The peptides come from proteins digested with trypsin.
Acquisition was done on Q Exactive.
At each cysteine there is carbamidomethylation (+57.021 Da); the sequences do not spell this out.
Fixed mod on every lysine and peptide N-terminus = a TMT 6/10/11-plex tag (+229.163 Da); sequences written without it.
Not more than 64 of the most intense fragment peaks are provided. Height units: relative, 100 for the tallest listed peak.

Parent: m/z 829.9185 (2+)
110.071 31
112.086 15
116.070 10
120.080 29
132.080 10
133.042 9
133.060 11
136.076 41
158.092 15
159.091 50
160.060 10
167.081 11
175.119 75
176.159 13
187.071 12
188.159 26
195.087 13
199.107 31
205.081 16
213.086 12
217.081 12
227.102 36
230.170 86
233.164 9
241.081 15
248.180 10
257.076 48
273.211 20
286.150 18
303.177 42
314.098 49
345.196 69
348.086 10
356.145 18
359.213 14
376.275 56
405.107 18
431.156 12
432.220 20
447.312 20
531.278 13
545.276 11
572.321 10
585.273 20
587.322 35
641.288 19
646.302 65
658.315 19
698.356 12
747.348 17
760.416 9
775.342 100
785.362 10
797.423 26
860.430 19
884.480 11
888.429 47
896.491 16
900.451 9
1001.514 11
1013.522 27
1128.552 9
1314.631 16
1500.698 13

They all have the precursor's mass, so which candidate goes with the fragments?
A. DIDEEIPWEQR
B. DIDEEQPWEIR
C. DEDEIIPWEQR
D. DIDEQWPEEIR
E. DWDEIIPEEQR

Option E. Matches (b and y ions) = 5 for A, 3 for B, 5 for C, 3 for D and 14 for E.

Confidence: 0.99
Ions assigned: R-NH3 immonium 112.086 | y1-NH3 158.092 | W immonium 159.091 | y1 175.119 | tag ion 230.170 | y2-NH3 286.150 | y2 303.177 | b1 345.196 | int. PEE 356.145 | int. WDE 431.156 | y3 432.220 | b2 531.278 | y5-NH3 641.288 | b3 646.302 | y5 658.315 | a4 747.348 | b4 775.342 | a5 860.430 | y7 884.480 | b5 888.429 | b6 1001.514 | y8 1013.522 | y9 1128.552 | y10 1314.631